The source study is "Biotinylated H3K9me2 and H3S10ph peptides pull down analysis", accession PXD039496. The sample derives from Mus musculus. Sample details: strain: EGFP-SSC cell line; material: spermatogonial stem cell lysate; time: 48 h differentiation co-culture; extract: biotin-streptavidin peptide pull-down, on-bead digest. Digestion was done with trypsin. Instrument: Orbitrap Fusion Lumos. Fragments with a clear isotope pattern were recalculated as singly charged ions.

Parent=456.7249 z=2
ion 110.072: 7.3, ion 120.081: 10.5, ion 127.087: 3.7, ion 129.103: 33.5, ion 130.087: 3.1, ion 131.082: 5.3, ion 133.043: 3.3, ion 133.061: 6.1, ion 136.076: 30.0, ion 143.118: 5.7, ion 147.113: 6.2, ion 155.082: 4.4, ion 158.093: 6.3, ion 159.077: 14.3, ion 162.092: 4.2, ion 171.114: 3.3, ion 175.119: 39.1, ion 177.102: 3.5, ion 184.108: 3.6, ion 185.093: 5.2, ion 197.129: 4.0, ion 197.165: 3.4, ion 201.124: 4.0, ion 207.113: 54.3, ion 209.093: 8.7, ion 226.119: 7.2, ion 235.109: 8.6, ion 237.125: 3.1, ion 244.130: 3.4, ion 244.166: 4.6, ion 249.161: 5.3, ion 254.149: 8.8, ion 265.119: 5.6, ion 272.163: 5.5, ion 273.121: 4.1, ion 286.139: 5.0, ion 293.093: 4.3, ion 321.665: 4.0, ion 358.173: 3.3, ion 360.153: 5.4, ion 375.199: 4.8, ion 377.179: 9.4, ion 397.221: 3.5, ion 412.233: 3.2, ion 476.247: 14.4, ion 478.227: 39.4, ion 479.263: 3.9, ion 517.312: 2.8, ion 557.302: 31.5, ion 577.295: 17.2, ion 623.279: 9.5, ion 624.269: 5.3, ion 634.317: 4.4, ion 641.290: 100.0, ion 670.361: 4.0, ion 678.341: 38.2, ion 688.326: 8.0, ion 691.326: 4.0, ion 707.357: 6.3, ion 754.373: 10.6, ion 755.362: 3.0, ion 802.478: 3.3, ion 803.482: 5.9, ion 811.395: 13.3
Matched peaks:
175.119: y1
377.179: y3
478.227: y4
641.290: y5
754.373: y6
811.395: y7
159.077: b2
272.163: b3
158.093: y1-NH3
273.121: y2-NH3
360.153: y3-NH3
623.279: y5-H2O
624.269: y5-NH3
254.149: b3-H2O
131.082: a2
244.166: a3
143.118: int(GI-CO)
171.114: int(GI)
237.125: int(YT-CO)
265.119: int(YT)
136.076: immonium Y
ID: TGIYTSDR 99%
Mods: none | Monoisotopic mass: 911.4349 Da | Precursor mass error: +0.4 ppm | Bonds covered: 6 of 7 | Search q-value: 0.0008 | Protein's organism: Mus musculus | Observed mass: 911.435 Da